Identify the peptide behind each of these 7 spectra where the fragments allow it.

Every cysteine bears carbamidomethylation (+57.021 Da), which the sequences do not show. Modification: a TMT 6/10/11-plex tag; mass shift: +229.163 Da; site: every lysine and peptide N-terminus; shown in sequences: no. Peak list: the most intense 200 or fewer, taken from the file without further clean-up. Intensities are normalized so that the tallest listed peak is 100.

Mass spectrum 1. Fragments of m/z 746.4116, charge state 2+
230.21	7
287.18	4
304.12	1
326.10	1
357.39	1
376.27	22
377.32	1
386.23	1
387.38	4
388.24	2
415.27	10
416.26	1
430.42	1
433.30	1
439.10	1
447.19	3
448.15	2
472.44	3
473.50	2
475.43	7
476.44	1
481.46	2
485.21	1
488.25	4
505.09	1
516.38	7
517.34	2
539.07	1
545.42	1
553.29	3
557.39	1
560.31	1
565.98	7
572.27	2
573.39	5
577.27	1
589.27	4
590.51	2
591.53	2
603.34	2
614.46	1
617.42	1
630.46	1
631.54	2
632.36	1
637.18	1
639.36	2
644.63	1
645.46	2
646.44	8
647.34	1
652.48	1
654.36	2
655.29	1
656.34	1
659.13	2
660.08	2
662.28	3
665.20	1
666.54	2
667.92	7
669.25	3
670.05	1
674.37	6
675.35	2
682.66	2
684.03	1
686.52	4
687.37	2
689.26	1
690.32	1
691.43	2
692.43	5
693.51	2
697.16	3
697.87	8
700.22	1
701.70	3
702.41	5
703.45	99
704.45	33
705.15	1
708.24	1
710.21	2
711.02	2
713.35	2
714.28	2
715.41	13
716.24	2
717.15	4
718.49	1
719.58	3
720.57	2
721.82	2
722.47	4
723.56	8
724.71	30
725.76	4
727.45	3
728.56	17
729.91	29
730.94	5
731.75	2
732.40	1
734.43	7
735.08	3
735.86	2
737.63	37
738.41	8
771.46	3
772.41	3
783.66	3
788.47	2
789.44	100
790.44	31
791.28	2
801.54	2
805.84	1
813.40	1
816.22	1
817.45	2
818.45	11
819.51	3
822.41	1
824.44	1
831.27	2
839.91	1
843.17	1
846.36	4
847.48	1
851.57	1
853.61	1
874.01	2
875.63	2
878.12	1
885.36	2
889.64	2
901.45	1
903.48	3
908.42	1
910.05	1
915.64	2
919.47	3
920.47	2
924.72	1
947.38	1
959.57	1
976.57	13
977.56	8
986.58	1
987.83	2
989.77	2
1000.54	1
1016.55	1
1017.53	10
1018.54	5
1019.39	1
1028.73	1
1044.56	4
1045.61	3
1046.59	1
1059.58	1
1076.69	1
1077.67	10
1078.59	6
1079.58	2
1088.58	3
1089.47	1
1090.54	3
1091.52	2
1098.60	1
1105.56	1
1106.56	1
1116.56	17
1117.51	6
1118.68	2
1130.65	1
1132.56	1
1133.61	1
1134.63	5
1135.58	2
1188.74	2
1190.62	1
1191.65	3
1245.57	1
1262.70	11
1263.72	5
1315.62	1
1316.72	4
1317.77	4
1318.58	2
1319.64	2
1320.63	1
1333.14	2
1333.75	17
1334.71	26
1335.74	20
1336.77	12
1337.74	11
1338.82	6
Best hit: GQTGTN(deam)GGNVK, 99%
Monoisotopic mass: 1490.8095 Da
Precursor error: -0.5 ppm
Bonds covered: 10 of 10
What each peak is:
287.18  b(1)
376.27  y(1)
377.32  y(1) isotope
387.38  a(2)
415.27  b(2)
416.26  b(2) isotope
475.43  y(2)
476.44  y(2) isotope
488.25  a(3)
516.38  b(3)
517.34  b(3) isotope
573.39  b(4)
646.44  y(4)
647.34  y(4) isotope
674.37  b(5)
675.35  b(5) isotope
686.52  y(5)-NH3
687.37  y(5)-NH3 isotope
703.45  y(5)
704.45  y(5) isotope
737.63  precursor-H2O++
771.46  b(6)-H2O
772.41  b(6)-NH3
789.44  b(6)
790.44  b(6) isotope
818.45  y(6)
819.51  y(6) isotope
846.36  b(7)
847.48  b(7) isotope
903.48  b(8)
919.47  y(7)
920.47  y(7) isotope
976.57  y(8)
977.56  y(8) isotope
1017.53  b(9)
1018.54  b(9) isotope
1077.67  y(9)
1078.59  y(9) isotope
1088.58  a(10)
1116.56  b(10)
1117.51  b(10) isotope

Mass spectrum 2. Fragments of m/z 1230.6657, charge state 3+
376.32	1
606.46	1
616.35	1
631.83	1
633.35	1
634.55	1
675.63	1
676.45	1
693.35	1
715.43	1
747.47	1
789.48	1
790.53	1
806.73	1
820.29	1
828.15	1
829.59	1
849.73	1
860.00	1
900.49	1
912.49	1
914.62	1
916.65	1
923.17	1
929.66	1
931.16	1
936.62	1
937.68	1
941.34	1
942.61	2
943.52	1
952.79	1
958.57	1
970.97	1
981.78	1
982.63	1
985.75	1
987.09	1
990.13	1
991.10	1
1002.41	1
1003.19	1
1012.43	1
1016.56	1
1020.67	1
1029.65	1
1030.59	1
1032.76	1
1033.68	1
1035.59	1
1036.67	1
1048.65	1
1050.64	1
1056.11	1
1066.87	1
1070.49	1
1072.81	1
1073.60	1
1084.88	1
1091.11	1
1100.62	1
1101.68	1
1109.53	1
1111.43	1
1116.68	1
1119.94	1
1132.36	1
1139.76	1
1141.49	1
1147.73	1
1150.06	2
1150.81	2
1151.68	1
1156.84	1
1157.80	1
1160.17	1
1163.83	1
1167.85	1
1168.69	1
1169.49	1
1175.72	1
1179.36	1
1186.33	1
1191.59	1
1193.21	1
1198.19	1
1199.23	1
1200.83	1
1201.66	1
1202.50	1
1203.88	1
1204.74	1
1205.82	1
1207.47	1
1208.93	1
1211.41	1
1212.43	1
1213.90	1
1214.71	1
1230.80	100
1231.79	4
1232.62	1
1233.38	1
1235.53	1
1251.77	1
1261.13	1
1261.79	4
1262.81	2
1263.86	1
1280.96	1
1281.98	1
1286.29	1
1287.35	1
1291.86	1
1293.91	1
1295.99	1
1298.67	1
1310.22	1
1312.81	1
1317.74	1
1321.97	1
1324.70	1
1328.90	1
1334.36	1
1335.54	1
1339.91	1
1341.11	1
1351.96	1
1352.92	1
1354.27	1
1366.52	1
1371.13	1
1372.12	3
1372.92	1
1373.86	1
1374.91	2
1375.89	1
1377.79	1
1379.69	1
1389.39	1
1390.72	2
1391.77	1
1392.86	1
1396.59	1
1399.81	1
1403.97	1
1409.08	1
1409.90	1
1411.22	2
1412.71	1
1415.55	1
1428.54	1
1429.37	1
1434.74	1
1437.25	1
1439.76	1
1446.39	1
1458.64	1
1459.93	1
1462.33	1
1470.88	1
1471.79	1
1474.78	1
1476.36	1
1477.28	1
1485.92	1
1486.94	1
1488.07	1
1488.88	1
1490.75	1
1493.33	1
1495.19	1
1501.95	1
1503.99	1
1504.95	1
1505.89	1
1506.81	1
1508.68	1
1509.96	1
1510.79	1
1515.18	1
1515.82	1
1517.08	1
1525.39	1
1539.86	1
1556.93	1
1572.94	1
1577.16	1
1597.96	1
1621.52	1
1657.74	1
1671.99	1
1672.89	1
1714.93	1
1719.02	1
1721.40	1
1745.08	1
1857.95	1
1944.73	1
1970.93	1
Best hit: SPSDVNISAQPALSNFISQLEPEVFNSLVK via the M+1 peak, 70%; or SPSDVNISAQPALSN(deam)FISQLEPEVFNSLVK, 10%; or SPSDVNISAQPALSNFISQ(deam)LEPEVFNSLVK, 10%; or SPSDVNISAQPALSNFISQLEPEVFN(deam)SLVK, 5%
The 1 Da shift has two readings: isotope or deamidation.
What each peak is, taking the likeliest candidate:
376.32  y(1)
616.35  b(4)
675.63  y(4)
676.45  y(4) isotope
715.43  b(5)
789.48  y(5)
829.59  b(6)
929.66  b(16)++
936.62  y(6)
937.68  y(6) isotope
942.61  b(7)
943.52  b(7) isotope
990.13  y(15)++
1035.59  y(7)
1100.62  b(9)
1101.68  b(9) isotope
1150.06  b(20)++
1205.82  b(21)-H2O++
1261.79  y(9)
1262.81  y(9) isotope
1390.72  y(10)
1391.77  y(10) isotope
1485.92  y(11)-H2O
1488.07  y(25)++
1503.99  y(11)
1509.96  b(13)
1719.02  y(13)
1857.95  b(16)

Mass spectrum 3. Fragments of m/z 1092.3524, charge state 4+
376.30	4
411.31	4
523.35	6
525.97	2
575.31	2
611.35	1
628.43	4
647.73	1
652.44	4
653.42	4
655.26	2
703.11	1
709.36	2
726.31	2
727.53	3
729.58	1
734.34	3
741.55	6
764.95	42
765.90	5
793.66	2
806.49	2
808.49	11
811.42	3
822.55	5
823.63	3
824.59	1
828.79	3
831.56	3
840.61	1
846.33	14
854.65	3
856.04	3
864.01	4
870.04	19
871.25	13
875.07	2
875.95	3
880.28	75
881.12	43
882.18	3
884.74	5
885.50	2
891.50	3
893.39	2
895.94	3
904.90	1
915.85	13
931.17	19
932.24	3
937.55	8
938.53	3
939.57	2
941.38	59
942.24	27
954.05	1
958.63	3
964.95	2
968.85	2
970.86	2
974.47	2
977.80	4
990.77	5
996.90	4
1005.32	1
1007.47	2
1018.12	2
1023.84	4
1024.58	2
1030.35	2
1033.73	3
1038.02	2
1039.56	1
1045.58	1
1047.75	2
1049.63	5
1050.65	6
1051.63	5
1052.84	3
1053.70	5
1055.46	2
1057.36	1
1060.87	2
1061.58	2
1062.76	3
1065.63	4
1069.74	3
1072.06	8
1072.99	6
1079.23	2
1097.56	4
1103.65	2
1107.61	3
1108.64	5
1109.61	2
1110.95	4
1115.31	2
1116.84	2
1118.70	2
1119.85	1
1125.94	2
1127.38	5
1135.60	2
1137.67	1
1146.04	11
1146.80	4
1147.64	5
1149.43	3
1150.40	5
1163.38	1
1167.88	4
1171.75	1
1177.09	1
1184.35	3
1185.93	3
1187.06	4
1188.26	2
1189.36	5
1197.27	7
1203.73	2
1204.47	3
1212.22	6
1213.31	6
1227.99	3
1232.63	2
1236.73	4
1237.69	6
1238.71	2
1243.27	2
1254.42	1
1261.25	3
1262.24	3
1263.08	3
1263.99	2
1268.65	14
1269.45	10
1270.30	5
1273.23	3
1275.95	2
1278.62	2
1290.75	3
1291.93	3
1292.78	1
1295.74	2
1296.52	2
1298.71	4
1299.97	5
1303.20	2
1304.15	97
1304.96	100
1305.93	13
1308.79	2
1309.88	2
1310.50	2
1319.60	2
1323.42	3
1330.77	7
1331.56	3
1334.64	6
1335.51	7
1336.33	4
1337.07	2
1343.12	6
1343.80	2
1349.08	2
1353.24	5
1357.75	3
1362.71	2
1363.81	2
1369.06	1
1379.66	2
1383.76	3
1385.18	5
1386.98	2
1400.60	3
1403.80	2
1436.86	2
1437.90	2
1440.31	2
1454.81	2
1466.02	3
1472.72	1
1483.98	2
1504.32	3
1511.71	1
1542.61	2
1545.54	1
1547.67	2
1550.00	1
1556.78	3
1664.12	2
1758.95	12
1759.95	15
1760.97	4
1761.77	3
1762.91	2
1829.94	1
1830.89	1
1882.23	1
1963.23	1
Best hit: VNKDFGSIFSTLLPGANAMLAPPEGQTVLDGLEFK via the M+2 peak, 45%; or VNKDFGSIFSTLLPGAN(deam)AMLAPPEGQTVLDGLEFK via the M+1 peak, 30%; or VN(deam)KDFGSIFSTLLPGANAMLAPPEGQTVLDGLEFK via the M+1 peak, 20%
The 1 Da shift has two readings: isotope or deamidation.
What each peak is, taking the likeliest candidate:
376.30  y(1)
523.35  y(2)
652.44  y(3)
822.55  y(5)
823.63  y(5) isotope
880.28  y(14)++
915.85  y(15)++ or b(4)
937.55  y(6)
938.53  y(6) isotope
941.38  b(13)++
1050.65  y(7)
1051.63  y(7) isotope
1062.76  b(5)
1146.04  b(18)++
1268.65  b(20)++
1304.15  b(21)++
1758.95  y(14)
1759.95  y(14) isotope

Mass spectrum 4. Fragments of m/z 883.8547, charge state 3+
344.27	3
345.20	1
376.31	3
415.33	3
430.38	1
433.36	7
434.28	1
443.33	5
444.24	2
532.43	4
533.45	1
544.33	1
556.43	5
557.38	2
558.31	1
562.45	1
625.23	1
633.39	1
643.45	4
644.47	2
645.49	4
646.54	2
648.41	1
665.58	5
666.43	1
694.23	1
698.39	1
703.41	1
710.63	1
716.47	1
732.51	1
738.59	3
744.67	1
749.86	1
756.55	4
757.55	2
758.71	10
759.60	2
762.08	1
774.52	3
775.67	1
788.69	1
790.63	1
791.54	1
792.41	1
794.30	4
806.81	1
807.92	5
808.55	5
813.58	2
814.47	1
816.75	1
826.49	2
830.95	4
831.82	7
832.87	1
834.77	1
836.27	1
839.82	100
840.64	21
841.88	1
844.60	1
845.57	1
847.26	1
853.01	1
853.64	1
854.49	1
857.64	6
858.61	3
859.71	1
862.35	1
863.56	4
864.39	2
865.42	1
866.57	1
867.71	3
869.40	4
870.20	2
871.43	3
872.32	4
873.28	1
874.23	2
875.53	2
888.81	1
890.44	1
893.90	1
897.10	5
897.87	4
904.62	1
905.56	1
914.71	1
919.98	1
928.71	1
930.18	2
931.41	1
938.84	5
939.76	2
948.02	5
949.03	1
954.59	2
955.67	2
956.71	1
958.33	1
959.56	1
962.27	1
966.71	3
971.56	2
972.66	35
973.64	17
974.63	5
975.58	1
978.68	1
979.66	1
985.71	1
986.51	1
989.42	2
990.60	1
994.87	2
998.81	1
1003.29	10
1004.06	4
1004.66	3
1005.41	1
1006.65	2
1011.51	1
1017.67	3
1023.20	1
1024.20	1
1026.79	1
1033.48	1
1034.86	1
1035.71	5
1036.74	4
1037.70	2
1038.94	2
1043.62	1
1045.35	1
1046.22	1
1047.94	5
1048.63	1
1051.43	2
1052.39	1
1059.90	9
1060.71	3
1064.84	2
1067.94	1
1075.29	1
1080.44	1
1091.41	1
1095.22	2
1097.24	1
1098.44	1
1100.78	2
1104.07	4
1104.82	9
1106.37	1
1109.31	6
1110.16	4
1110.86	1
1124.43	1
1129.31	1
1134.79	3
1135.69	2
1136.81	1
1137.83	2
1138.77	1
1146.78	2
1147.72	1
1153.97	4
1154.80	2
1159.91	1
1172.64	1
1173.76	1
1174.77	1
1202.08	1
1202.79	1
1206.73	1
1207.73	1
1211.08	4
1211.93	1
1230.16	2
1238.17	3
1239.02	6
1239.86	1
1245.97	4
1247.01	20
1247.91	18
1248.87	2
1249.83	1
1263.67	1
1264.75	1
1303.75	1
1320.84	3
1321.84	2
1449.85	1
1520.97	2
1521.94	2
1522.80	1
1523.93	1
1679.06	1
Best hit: NVLSLTN(deam)KGEVFNELVGK, 99%
Monoisotopic mass: 2648.5358 Da
Precursor error: +2.5 ppm
Bonds covered: 14 of 17
What each peak is:
344.27  b(1)
376.31  y(1)
433.36  y(2)
434.28  y(2) isotope
443.33  b(2)
444.24  b(2) isotope
532.43  y(3)
533.45  y(3) isotope
556.43  b(3)
557.38  b(3) isotope
643.45  b(4)
644.47  b(4) isotope
645.49  y(4)
646.54  y(4) isotope
665.58  b(8)++
738.59  b(5)-H2O
758.71  b(10)++
774.52  y(5)
775.67  y(5) isotope
839.82  y(11)++
857.64  b(6)
858.61  b(6) isotope
897.10  y(12)++
955.67  b(7)-NH3
956.71  b(7)-NH3 isotope
972.66  b(7)
973.64  b(7) isotope
1003.29  b(14)++
1017.67  y(7)-H2O
1035.71  y(7)
1036.74  y(7) isotope
1059.90  b(15)++
1109.31  b(16)++
1134.79  y(8)
1135.69  y(8) isotope
1153.97  y(17)++
1320.84  y(10)
1321.84  y(10) isotope

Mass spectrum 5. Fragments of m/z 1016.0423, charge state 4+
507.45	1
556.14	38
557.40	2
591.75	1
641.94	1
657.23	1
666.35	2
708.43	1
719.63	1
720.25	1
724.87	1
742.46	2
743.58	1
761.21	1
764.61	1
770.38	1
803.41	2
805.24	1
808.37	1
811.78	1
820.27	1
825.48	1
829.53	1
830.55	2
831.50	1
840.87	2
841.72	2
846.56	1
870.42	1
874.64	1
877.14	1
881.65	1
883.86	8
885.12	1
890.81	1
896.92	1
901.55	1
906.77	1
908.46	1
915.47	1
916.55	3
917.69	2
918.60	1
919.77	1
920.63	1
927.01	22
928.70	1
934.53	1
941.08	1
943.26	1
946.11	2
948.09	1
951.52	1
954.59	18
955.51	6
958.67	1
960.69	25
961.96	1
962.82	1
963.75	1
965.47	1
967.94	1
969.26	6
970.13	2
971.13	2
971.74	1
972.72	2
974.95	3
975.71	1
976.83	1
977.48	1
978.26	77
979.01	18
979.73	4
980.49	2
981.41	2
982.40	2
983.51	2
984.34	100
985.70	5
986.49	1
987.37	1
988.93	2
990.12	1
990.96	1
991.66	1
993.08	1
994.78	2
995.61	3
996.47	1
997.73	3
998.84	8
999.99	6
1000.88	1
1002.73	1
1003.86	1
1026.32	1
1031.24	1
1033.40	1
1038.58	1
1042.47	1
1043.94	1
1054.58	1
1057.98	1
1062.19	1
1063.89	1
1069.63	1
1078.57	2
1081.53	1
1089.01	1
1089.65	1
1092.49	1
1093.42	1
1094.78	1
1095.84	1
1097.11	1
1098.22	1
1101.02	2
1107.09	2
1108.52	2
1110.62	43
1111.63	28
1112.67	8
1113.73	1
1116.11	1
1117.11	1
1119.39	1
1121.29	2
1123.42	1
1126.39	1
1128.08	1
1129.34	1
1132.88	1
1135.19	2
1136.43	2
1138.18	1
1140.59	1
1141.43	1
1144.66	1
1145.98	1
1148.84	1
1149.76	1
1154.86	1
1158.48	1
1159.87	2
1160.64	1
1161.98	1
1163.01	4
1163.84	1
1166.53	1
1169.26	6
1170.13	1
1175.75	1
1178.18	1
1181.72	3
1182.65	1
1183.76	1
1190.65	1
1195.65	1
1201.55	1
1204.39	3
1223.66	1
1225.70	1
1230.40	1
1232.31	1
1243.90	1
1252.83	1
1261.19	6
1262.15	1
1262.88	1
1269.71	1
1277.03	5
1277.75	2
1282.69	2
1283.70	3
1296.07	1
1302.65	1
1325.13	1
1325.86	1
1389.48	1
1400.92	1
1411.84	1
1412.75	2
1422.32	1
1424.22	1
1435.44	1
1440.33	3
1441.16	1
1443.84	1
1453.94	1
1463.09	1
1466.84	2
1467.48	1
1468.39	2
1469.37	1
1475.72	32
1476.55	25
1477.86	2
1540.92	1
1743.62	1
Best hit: LKEYSETEKEAPWQIQETAPPSSWPQVGR via the M+2 peak, 75%; or LKEYSETEKEAPWQ(deam)IQETAPPSSWPQVGR via the M+1 peak, 15%; or LKEYSETEKEAPWQIQ(deam)ETAPPSSWPQVGR via the M+1 peak, 5%
The 1 Da shift has two readings: isotope or deamidation.
What each peak is, taking the likeliest candidate:
556.14  y(5) or y(10)++
742.46  y(6)
883.86  b(16)+++
916.55  y(8)
917.69  y(8) isotope
960.69  b(18)+++
984.34  y(17)++
995.61  y(9)-H2O
996.47  y(9)-H2O isotope
998.84  b(11)++
1110.62  y(10)
1111.63  y(10) isotope
1181.72  y(11)
1182.65  y(11) isotope
1204.39  b(14)++
1475.72  b(19)++

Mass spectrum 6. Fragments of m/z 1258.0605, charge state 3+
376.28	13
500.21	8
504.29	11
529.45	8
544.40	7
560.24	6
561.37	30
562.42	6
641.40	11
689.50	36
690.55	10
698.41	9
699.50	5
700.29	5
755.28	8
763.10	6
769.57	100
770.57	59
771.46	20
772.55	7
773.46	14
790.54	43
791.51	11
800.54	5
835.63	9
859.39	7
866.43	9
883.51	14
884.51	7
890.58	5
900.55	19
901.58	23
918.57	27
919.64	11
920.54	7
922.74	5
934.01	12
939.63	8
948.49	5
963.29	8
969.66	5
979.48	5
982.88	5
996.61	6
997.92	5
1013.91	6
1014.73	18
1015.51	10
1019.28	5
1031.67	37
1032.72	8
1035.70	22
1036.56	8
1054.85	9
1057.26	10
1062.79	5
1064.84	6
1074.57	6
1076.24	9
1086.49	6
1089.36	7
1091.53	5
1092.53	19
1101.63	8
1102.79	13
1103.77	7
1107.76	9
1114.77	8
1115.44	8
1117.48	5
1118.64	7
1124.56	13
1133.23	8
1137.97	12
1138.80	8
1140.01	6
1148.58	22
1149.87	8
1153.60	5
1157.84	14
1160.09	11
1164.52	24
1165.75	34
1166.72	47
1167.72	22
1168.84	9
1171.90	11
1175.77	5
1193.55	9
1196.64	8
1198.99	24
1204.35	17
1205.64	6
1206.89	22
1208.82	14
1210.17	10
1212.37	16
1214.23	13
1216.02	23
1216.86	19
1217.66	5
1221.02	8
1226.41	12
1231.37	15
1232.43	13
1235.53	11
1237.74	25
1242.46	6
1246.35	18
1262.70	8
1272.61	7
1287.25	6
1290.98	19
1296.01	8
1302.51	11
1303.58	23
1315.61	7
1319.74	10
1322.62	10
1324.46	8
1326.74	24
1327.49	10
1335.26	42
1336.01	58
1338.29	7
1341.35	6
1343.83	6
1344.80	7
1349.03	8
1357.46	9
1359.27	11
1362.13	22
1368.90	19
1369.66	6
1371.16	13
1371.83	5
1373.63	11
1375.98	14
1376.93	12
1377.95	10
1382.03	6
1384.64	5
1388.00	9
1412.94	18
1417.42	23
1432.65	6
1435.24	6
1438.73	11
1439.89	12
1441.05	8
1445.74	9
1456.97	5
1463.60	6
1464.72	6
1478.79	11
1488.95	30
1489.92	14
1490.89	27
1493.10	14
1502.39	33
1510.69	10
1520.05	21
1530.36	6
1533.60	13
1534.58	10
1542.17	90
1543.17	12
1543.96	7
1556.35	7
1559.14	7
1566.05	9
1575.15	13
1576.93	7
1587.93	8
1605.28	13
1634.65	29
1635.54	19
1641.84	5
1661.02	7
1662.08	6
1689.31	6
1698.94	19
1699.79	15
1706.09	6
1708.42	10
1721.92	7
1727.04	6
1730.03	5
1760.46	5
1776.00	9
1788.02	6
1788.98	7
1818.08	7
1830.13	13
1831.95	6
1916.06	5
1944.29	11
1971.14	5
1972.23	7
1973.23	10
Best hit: QGLLGAPPAMPLLN(deam)GPALSTALLQLALQTQGQK via the M+2 peak, 80%; or Q(deam)GLLGAPPAMPLLNGPALSTALLQLALQTQGQK via the M+2 peak, 10%
What each peak is, taking the likeliest candidate:
376.28  y(1)
504.29  y(2)
544.40  y(3)-NH3
561.37  y(3)
562.42  y(3) isotope
641.40  b(4)
689.50  y(4)
690.55  y(4) isotope
698.41  b(5)
769.57  b(6)
770.57  b(6) isotope
773.46  y(5)-NH3
790.54  y(5)
791.51  y(5) isotope
900.55  y(6)-H2O
901.58  y(6)-NH3
918.57  y(6)
919.64  y(6) isotope
1031.67  y(7)
1032.72  y(7) isotope
1102.79  y(8)
1103.77  y(8) isotope
1157.84  b(22)++
1165.75  b(10)
1214.23  b(23)++
1262.70  b(11)
1303.58  y(23)++
1335.26  b(25)++
1343.83  y(10)
1368.90  y(24)++
1439.89  y(11)-NH3
1441.05  y(11)-NH3 isotope
1456.97  y(11)
1488.95  b(13)
1489.92  b(13) isotope
1490.89  b(28)++
1661.02  b(15)
1662.08  b(15) isotope

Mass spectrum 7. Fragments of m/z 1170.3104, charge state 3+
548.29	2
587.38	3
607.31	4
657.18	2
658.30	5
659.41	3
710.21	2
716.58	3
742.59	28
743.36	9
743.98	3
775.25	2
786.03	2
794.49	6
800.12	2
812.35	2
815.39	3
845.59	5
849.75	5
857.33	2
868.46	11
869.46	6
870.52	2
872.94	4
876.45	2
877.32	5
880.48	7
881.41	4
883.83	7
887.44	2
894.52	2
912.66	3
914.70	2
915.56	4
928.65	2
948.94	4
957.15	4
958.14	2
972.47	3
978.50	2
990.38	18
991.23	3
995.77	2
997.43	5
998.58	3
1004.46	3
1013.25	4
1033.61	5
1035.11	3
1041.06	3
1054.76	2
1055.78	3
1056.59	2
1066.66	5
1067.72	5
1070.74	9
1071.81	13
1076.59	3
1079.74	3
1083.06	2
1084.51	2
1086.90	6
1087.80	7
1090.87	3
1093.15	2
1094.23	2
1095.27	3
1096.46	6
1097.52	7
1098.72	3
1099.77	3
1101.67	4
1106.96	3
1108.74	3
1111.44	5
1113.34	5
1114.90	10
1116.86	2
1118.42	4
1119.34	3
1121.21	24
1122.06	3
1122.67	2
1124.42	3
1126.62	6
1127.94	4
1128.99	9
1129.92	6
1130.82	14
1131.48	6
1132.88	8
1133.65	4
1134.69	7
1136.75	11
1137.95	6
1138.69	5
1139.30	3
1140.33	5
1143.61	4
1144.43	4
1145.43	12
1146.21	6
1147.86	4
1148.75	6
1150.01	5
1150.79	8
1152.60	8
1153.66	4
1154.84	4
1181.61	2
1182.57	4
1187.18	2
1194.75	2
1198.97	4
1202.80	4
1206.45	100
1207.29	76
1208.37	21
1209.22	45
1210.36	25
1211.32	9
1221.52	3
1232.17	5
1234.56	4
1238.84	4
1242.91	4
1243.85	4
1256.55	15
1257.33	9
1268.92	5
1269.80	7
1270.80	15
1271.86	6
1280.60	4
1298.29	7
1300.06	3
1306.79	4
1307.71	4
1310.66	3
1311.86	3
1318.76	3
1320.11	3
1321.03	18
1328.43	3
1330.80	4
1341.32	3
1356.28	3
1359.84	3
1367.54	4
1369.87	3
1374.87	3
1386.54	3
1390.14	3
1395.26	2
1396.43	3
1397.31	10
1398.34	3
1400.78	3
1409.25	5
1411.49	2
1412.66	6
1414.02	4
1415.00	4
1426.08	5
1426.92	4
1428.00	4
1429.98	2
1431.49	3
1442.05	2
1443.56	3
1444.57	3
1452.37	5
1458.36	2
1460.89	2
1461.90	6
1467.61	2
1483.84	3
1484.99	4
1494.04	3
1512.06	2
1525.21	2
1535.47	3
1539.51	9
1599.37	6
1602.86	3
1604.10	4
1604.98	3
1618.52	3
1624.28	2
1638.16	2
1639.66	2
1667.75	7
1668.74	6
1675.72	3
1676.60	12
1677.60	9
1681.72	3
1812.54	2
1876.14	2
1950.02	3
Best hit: KEPTQAVVEEQVLDKEEPLPEEQR via the M+1 peak, 40%; or KEPTQ(deam)AVVEEQVLDKEEPLPEEQR, 35%; or KEPTQAVVEEQ(deam)VLDKEEPLPEEQR, 10%
What each peak is, taking the likeliest candidate:
587.38  b(1)
658.30  y(5)
742.59  y(10)++
868.46  y(7)
869.46  y(7) isotope
997.43  y(8)
998.58  y(8) isotope
1126.62  y(9)
1256.55  b(16)++
1321.03  b(17)++
1483.84  y(10)

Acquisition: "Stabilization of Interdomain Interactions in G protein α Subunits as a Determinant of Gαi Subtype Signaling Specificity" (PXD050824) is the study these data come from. Species of origin: Homo sapiens. Protein cleavage by trypsin. Run on Orbitrap Fusion, fragmented with CID. Fragment tolerance: 0.5 m/z.